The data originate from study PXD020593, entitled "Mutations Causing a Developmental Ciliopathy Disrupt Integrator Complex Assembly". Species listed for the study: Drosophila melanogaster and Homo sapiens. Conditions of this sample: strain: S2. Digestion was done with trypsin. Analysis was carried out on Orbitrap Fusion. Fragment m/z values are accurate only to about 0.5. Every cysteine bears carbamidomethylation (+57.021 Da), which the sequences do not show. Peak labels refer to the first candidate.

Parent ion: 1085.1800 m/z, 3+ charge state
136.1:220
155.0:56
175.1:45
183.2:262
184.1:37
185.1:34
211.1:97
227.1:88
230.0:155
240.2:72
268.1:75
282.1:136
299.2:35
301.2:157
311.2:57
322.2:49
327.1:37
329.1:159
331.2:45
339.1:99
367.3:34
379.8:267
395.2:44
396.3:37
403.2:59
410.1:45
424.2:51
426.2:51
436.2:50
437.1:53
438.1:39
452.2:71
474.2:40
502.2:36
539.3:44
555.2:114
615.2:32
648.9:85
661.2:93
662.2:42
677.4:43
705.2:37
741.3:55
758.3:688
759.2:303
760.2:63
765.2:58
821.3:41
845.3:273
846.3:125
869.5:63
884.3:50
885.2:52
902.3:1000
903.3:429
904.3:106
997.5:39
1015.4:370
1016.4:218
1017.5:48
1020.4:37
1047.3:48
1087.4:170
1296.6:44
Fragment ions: immonium Y at 136.1 | y(1) at 175.1 | b(3) at 230.0 | a(4) at 301.2 | y(2) at 322.2 | b(4) at 329.1 | y(5)²⁺ at 331.2 | y(6)²⁺ at 379.8 | b(5) at 426.2 | y(3) at 436.2 | b(6) at 555.2 | y(12)²⁺ at 648.9 | y(5) at 661.2 | y(5) M+1 at 662.2 | y(13)²⁺ at 677.4 | y(6)-NH3 at 741.3 | y(6) at 758.3 | y(6) M+1 at 759.2 | b(8) at 765.2 | y(7) at 845.3 | y(7) M+1 at 846.3 | b(16)²⁺ at 869.5 | y(8)-H2O at 884.3 | y(8) at 902.3 | y(8) M+1 at 903.3 | y(9) at 1015.4 | y(9) M+1 at 1016.4 | y(12) at 1296.6
Best candidate: GGDVPEPLSNYMDAQYYGPIAIGSPPQNFR [99%]
Mass error: -0.1 ppm | Bonds covered: 16 of 29 | Taxon: Drosophila melanogaster | Measured neutral mass: 3252.518 Da